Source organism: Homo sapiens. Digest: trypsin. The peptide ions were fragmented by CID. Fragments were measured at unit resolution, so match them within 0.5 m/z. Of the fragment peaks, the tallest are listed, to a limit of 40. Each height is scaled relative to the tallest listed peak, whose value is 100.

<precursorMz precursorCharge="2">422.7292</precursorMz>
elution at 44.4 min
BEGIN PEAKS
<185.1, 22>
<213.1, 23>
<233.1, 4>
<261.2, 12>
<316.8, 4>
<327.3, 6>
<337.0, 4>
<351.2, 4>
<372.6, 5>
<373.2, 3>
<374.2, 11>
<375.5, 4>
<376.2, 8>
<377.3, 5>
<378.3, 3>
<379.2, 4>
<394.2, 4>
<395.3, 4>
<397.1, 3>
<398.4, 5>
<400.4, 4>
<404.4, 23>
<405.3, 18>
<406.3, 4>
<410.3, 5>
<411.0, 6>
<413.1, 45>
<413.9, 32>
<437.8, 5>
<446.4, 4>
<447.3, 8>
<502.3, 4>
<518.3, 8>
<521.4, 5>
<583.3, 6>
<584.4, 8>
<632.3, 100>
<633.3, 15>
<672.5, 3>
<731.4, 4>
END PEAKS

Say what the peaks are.
mz,ion
632.3,y6
213.1,b2
185.1,a2
633.3,y6 13C
261.2,y2
447.3,y4
518.3,y5
376.2,y3
584.4,b6
327.3,b3
398.4,b4
316.8,y6++
731.4,y7

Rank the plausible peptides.
LVNAADNK, probability 99%

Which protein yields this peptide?
DNA topoisomerase 2-alpha (TOP2A, P11388), residues 89 to 96 (other genes whose proteins hold it: 1).